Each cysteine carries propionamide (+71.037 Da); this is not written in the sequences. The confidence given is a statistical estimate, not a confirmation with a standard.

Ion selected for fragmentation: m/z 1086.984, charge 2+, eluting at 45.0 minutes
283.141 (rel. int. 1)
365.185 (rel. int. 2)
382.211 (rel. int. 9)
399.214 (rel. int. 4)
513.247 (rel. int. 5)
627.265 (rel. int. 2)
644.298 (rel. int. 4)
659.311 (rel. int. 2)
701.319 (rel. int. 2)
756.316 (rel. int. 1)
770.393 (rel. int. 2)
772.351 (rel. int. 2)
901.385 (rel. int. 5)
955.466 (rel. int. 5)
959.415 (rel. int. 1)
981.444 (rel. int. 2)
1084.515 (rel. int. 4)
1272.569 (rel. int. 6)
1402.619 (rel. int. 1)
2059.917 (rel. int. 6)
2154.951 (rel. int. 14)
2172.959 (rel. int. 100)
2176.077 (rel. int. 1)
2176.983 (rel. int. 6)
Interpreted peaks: y3 (399.214); y7 (770.393); y10 (955.466); y11 (1084.515); y13 (1272.569); y20++ (981.444); b3 (283.141); b4 (382.211); b5 (513.247); b6 (644.298); b7 (701.319); b8 (772.351); b9 (901.385); b4-NH3 (365.185); b6-NH3 (627.265); parent (2172.959)
Assignment: NPAVMMGAEGMEGGASGNLHSR
Est. probability: 0.99
Modifications: none
Matched intensity: 82%
From protein: E3 ubiquitin-protein ligase HECW2 (HECW2, Q9P2P5)
Position in protein: 161-182
Precursor neutral mass: 2171.953 Da

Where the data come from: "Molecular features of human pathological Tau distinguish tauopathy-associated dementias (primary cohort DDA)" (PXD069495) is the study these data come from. Material from Homo sapiens was analysed. Sample details: material: cerebral cortex; clinical group: Alzheimer disease; extract: sarkosyl-insoluble fraction. Digestion: trypsin. The instrument used was timsTOF Pro.